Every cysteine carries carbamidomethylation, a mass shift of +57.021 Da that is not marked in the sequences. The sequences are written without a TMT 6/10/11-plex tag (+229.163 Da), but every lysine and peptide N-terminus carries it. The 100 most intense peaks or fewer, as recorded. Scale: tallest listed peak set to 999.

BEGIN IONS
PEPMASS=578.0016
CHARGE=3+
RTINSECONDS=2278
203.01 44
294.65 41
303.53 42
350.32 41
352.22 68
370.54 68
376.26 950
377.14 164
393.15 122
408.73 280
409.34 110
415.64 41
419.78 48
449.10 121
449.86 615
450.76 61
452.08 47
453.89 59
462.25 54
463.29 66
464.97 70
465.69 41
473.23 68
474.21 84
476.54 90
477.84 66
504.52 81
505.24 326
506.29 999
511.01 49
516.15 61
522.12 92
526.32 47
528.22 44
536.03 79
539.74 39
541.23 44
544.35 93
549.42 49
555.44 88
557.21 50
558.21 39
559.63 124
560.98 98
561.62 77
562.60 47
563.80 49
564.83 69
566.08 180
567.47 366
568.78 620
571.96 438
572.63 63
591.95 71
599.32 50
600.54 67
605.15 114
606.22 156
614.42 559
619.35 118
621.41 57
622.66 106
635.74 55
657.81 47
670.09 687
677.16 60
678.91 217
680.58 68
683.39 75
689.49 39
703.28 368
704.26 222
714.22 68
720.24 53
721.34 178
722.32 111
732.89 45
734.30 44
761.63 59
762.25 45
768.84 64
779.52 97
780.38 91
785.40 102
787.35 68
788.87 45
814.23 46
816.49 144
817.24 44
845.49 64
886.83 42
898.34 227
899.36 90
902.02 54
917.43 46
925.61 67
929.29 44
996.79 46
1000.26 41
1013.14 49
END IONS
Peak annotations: 376.26 -> y_1; 377.14 -> y_1 isotope; 393.15 -> b_5++; 408.73 -> y_5-H2O++; 449.86 -> b_6++; 474.21 -> y_6++; 505.24 -> y_2; 506.29 -> b_7++; 571.96 -> precursor-H2O+++; 606.22 -> y_3; 614.42 -> b_9++; 670.09 -> b_10-H2O++; 678.91 -> b_10++; 714.22 -> b_4; 721.34 -> y_4; 785.40 -> b_5; 898.34 -> b_6; 899.36 -> b_6 isotope
Peptide: NLQEALIDTEK, probability 99%
Chemical formula: C70[13C]8H132N16[15N]2O25 | Calculated monoisotopic mass: 1730.9820 Da | Error: +0.6 ppm | Bonds covered: 7 of 10 | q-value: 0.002 | Source protein: Centrosomal protein of 85 kDa-like (CEP85L, Q5SZL2) | Observed mass: 1730.983 Da | Order not shown by the fragments: N1-E4

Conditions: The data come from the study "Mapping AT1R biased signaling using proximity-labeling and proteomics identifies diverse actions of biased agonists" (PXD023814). Source species: Homo sapiens. Sample conditions: material: cells (streptavidin-enriched proximity-labeled proteins); genotype: doxycycline-inducible AT1R-APEX overexpression; extract: biotin-streptavidin enrichment; method: TMT multiplexed labeling, Orbitrap. The protease here was trypsin. Fragmented using CID. Fragment masses are of low resolution, good to about 0.5 m/z.